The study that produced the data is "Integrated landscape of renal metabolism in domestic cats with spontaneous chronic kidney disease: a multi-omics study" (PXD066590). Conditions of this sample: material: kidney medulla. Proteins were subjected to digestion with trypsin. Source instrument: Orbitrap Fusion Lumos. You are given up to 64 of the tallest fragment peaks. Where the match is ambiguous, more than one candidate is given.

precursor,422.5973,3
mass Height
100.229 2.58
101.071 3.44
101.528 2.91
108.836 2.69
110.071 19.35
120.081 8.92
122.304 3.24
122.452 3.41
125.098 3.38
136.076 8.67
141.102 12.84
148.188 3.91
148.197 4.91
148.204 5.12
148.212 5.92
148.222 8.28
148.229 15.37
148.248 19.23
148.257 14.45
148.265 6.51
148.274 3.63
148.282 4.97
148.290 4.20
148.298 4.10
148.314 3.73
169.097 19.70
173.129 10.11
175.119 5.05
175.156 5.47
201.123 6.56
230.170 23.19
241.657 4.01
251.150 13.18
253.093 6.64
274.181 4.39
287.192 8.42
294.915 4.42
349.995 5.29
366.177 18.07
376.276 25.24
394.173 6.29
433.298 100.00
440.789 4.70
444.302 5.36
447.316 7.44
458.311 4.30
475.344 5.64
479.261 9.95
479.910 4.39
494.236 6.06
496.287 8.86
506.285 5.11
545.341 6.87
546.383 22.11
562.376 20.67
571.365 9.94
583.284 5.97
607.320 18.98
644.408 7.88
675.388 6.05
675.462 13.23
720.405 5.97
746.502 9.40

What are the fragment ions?
376.276 is y1 +K[TMT6plex] | 433.298 is y2 +G | 546.383 is y3 +L | 251.150 is b2 +LH | 366.177 is b3 +D | 479.261 is b4 +L | 607.320 is b5 +Q | 720.405 is b6 +L | 494.236 is int. HDLQ | 101.071 is immonium Q | 110.071 is immonium H | 230.170 is tag ion

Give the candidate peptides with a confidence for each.
LHDLQLLGK[TMT6plex]
ID confidence: firm, 99%
Alternative assignments: none

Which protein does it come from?
Vitellogenin domain-containing protein (APOB, A0ABI7X5H2), residues 784 to 792.

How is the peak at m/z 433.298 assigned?
m/z 433.298 is y2: the last 2 residues (GK), charge 1+.